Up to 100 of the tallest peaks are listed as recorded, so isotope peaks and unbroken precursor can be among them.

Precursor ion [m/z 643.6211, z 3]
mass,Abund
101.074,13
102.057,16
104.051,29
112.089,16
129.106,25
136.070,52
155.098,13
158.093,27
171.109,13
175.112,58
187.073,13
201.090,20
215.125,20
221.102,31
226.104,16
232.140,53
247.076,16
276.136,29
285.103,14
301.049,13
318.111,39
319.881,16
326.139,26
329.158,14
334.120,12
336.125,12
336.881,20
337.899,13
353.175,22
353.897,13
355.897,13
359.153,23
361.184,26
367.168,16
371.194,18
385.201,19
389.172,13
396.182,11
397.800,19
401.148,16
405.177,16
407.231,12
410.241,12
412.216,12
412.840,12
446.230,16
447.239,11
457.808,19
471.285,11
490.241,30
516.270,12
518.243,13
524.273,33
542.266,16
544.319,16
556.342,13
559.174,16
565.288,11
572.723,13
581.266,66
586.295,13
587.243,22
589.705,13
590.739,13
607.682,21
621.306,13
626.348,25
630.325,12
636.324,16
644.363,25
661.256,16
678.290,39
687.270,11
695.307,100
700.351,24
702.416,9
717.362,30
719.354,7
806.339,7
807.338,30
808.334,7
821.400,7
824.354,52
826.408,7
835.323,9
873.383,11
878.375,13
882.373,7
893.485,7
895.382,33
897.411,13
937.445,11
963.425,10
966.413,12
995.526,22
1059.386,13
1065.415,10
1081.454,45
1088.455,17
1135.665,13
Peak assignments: 695.31 y6; 581.27 y5; 232.14 y2; 824.35 y7; 1081.45 y10; 678.29 y6-NH3; 318.11 int(AMD); 895.38 y8; 717.36 b6; 807.34 y7-NH3; 104.05 imm(M); 276.14 b2; 158.09 y1-NH3; 361.18 y3; 371.19 int(ELQ); 1088.46 b10-NH3; 405.18 b3; 878.38 y8-NH3; 966.41 y9; 963.43 b8; 806.34 y7-H2O
Peptide call: M(+15.99)KELQAMDAAENGYEGR
P(correct): 0.95
Modifications: oxidation on M1 | Elemental formula: C78H125N23O30S2 | Intensity explained: 35% | Backbone bonds with an ion: 11 of 16 | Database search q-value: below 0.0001 | Source protein: Small ribosomal subunit protein uS2 (rpsB, Q8NP01) | Residues: 114-130 | Order not fixed by the main ion series: M1-K2, L4-A6, G13-Y14, G16-R17

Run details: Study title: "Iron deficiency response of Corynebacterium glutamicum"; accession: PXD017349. Source organism: Corynebacterium glutamicum ATCC 13032. Experimental condition: strain: ATCC 13032; genotype: wild type; material: cells; medium: glucose minimal medium; time: late exponential phase; treatment: regular iron; dose: 36 µM iron. Enzyme: trypsin. MS/MS acquired on TripleTOF 6600.